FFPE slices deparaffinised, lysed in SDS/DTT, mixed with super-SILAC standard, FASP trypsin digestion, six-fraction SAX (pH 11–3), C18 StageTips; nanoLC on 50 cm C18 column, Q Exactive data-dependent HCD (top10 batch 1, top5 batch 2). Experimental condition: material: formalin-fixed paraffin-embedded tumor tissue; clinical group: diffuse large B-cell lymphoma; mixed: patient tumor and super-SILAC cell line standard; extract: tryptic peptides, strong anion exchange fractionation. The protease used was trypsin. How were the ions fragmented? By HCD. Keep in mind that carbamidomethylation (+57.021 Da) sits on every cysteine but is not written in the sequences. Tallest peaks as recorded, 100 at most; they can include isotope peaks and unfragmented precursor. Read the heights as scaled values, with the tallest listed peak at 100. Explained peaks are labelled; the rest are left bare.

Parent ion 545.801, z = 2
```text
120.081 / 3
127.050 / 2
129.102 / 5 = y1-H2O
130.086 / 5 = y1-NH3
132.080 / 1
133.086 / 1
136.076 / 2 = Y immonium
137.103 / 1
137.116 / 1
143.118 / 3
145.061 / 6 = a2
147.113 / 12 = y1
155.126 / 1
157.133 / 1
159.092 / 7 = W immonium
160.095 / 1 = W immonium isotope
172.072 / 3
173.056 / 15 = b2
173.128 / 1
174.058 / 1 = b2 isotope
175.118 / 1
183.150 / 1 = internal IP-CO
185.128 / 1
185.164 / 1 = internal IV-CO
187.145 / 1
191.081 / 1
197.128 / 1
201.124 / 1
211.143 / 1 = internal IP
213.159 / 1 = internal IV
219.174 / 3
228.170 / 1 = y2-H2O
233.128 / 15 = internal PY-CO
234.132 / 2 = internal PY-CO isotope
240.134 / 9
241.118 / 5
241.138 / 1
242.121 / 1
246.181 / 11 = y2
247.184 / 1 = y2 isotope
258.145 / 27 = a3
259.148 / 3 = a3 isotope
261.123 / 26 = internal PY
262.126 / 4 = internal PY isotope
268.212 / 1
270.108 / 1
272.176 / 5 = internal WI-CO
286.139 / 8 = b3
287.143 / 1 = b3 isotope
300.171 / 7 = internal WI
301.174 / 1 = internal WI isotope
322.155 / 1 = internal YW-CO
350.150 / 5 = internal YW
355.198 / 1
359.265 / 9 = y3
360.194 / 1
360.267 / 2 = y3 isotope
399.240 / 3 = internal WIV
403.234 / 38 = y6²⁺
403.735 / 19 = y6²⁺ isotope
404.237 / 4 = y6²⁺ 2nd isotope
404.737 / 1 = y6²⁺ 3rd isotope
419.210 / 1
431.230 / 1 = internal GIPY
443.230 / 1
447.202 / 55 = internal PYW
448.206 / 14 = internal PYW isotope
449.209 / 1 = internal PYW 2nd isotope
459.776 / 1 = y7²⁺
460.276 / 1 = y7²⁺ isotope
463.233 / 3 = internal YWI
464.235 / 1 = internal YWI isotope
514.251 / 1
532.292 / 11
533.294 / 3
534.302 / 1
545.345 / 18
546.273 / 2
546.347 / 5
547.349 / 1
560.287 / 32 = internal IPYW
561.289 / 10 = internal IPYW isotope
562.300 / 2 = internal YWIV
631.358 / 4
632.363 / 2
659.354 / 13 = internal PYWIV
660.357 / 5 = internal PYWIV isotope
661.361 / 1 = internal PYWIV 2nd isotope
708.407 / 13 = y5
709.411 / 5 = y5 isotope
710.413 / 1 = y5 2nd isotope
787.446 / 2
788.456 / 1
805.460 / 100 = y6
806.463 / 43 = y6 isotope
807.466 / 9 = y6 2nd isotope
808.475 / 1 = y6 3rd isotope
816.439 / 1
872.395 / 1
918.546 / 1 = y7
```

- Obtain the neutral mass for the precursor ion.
  Using (m/z − 1.00728) × 2, the mass is 1089.587 Da.

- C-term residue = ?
  The residue is lysine (K).

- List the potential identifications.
  * N(deam)GIPYWIVK (prob. 99%)